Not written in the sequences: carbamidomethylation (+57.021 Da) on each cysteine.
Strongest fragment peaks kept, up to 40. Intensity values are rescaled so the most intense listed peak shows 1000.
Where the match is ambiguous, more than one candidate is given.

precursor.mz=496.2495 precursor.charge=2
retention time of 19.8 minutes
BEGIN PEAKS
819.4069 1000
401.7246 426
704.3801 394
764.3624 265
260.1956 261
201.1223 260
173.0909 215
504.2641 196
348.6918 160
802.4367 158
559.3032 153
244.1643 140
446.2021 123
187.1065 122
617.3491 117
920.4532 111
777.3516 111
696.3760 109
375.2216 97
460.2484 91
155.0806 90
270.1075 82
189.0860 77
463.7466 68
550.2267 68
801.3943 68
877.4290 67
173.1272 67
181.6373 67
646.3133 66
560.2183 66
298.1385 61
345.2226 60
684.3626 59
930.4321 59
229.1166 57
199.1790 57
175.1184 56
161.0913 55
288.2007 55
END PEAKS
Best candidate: ATDSIEDLK
Reliability: firm
Mass error: -2.5 ppm; Intensity explained: 52%; Source protein: Meiotic sister chromatid recombination protein 1 (MSC1, Q03104); Position in protein: 51-59
Explained peaks: 155.08 (b2-H2O), 173.09 (b2), 173.13 (int SI-CO), 201.12 (int SI), 229.12 (int DL), 260.20 (y2), 270.11 (b3-H2O), 375.22 (y3), 504.26 (y4), 617.35 (y5), 704.38 (y6), 801.39 (y7-H2O), 819.41 (y7), 920.45 (y8)

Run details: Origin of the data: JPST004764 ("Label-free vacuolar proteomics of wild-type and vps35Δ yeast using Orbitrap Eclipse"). This sample is of Saccharomyces cerevisiae origin. Conditions of this sample: strain: BY4741; material: isolated vacuoles; genotype: vps35 deletion; time: stationary phase. Proteins were proteolysed with trypsin. MS instrument: Orbitrap Eclipse | fragmentation: HCD.